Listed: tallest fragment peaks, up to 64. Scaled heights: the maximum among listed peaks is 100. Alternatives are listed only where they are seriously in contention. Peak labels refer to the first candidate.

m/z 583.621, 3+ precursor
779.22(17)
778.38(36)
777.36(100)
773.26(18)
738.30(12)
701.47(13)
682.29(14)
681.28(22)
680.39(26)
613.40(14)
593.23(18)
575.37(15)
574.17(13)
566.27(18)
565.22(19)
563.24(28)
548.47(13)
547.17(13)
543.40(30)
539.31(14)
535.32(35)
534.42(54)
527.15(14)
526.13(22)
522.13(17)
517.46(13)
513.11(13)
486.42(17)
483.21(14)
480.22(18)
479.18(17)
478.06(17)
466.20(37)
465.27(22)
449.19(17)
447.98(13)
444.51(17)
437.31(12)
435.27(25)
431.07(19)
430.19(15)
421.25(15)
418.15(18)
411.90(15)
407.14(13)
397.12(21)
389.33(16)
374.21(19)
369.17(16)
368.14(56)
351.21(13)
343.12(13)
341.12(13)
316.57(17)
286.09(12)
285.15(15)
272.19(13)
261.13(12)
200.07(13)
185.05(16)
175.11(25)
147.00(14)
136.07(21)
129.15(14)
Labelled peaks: y_7 (777.36) | b_3-H3PO4 (368.14) | b_3 (466.20) | y_7 isotope (778.38) | b_4 (563.24) | y_6 (680.39) | y_1 (175.11) | y_3 (435.27) | b_4-H3PO4 (465.27) | imm. Y (136.07) | y_5 (593.23) | b_3-NH3 (449.19) | b_9-H3PO4(2+) (486.42) | b_3-H3PO4 isotope (369.17) | y_7(2+) (389.33) | b_2 (285.15) | a_1 (129.15)
Best hit: RQT[Phospho]PPLAQPSASPYR (0.99)
Modifications: phosphorylation on T3 | Molecular formula: C73H118N23O25P | Calculated mass: 1747.8407 Da | Share of listed intensity explained: 38% | Bond coverage: 8 of 14 | Protein's organism: Mus musculus | Precursor neutral mass: 1747.841 Da

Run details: In terms of species, the sample is from Mus musculus. Conditions of this sample: material: endothelial cells; extract: phosphopeptide enrichment, Fe-NTA. Note that the instrument was Orbitrap Fusion Lumos. Fragment tolerance: 0.5 m/z.